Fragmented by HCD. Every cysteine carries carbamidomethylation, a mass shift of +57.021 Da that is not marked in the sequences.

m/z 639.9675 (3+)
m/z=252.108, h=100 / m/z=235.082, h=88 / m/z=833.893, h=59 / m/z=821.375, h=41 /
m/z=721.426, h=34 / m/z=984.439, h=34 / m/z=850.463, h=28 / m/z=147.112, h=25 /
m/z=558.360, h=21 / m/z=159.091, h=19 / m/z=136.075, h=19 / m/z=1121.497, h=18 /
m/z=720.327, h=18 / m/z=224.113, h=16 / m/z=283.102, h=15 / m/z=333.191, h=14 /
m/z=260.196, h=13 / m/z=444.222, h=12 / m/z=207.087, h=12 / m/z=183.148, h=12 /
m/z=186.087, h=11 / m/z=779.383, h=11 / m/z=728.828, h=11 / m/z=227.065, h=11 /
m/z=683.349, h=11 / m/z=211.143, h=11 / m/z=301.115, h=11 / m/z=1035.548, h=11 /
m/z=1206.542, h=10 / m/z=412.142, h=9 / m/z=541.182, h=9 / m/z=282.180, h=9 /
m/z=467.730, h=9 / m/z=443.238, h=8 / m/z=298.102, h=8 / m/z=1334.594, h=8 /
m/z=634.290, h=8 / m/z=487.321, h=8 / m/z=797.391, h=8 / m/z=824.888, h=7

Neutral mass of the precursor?
The calculation (m/z − 1.00728) × 3 returns 1916.881 Da.

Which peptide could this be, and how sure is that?
#1 NHPLATYHYTGSDQWK | firm, 99%

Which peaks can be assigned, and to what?
147.112: y1 | 333.191: y2 | 720.327: y6 | 821.375: y7 | 984.439: y8 | 1121.497: y9 | 728.828: y12²⁺ | 833.893: y14²⁺ | 252.108: b2 | 797.391: b7 | 467.730: b8²⁺ | 443.238: y3-H2O | 444.222: y3-NH3 | 824.888: y14-H2O²⁺ | 235.082: b2-NH3 | 779.383: b7-H2O | 224.113: a2 | 634.290: p-NH3³⁺ | 183.148: internal PL-CO | 211.143: internal PL | 282.180: internal PLA | 683.349: internal PLATYH | 136.075: immonium Y | 159.091: immonium W